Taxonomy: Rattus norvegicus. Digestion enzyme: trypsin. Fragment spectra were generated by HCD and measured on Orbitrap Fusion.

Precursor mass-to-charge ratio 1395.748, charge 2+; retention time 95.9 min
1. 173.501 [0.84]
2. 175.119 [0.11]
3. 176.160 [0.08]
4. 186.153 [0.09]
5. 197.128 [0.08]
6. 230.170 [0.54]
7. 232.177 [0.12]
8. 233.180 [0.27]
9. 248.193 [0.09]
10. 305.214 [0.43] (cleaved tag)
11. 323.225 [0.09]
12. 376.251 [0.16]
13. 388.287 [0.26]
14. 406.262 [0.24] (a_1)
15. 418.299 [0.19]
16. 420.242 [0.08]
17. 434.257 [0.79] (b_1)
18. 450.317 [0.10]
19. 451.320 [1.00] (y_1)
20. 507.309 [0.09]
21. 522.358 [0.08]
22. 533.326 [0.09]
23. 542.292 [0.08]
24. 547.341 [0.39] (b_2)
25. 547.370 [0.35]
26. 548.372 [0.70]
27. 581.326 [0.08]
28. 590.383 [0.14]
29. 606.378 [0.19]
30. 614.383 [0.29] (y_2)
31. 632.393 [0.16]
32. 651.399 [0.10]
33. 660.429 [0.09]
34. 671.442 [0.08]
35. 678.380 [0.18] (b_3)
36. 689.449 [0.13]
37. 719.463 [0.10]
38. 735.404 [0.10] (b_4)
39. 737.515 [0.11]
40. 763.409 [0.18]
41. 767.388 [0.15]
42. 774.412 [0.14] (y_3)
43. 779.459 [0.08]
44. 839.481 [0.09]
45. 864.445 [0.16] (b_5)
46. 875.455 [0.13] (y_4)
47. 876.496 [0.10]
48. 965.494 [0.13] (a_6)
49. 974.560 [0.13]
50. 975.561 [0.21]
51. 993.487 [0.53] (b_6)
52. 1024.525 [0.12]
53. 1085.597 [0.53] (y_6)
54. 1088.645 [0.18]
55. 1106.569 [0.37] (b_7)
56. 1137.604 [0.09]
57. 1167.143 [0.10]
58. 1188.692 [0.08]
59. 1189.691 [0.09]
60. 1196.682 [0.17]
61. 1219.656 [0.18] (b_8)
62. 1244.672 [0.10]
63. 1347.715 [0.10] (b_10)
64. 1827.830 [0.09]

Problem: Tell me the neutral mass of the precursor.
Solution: Mass (neutral) 2789.481 Da, computed as (m/z − 1.00728) × 2.

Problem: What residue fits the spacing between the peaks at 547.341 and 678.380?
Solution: Peak-to-peak difference 131.039; matches methionine (M), residue mass 131.040.

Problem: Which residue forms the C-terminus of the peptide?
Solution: Lysine, K.

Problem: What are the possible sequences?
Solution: (tmtpro)-ELMGEEILGASLSAPLTC(cam)YK(tmtpro)
Confidence in the match: confident, 99%
Other possibilities: none

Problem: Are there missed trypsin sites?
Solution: There are none.

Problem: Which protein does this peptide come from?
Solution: Leucine--tRNA ligase, cytoplasmic (Lars1, Q5PPJ6), residues 353 to 372 (shared; other genes: 1).